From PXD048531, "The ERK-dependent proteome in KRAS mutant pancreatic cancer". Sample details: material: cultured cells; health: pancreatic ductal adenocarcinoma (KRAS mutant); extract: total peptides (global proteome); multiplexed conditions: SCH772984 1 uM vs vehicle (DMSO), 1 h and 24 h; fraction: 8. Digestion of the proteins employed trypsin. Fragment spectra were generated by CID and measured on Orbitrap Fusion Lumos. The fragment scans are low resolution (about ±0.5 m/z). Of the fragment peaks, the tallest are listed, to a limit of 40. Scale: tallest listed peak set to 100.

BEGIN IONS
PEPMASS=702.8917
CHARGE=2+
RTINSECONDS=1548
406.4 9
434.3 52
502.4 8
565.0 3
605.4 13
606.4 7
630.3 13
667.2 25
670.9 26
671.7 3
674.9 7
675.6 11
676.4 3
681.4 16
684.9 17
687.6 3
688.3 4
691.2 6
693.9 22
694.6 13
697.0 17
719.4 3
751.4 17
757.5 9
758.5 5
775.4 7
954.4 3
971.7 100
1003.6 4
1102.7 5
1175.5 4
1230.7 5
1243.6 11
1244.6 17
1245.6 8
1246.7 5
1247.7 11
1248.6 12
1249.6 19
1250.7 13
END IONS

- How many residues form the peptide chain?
  The peptide has 10 residues.

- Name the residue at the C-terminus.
  R = arginine.

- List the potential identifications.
  [TMTpro]-EPVSTNAVQR (99%)

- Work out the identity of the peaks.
  y6 (688.3) | y7 +S (775.4) | y9 +PV (971.7) | b1 +[TMTpro]-E (434.3) | b3 +PV (630.3) | b7 (1003.6) | b8 +V (1102.7) | b9 +Q (1230.7) | y7-H2O (757.5) | y9-NH3 (954.4) | a1 (406.4) | parent-H2O^2+ (693.9)

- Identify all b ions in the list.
  b1, b3, b7, b8 and b9.